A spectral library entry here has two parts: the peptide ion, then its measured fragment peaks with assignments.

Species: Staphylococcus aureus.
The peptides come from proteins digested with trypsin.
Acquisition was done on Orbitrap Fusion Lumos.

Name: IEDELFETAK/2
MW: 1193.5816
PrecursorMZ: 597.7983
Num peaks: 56
120.081 1 immonium F
129.102 2 y1-H2O
130.086 1 y1-NH3
147.112 3 y1
197.128 2
215.139 41 a2
217.082 1 internal-ED-CO
218.150 4 y2
227.065 2 internal-ED-H2O
243.134 20 b2
245.076 8 internal-ED
261.160 1 internal-LF
277.118 3 internal-FE
319.197 17 y3
356.109 2 internal-EDE-H2O
358.160 15 b3
360.155 2 internal-FET-H2O
374.119 4 internal-EDE
378.165 3 internal-FET
390.203 2 internal-ELF
423.190 1
430.229 4 y4-H2O
431.194 1
441.199 2
448.240 14 y4
459.208 2 a4
469.193 3 b4-H2O
473.240 1
487.204 6 b4
505.229 3 internal-DELF
512.232 1
521.184 1
577.297 2 y5-H2O
588.261 1
595.309 27 y5
606.276 1
616.261 2
634.271 5
708.392 22 y6
717.307 2
735.321 2
763.320 1
788.349 2
806.360 1
819.422 6 y7-H2O
837.434 18 y7
864.358 1
916.449 1
917.411 1
934.449 6 y8-H2O
935.432 3 y8-NH3
952.461 100 y8
1045.469 1
1063.490 21 y9-H2O
1081.501 68 y9
1082.242 1
Posterior probability: 0.99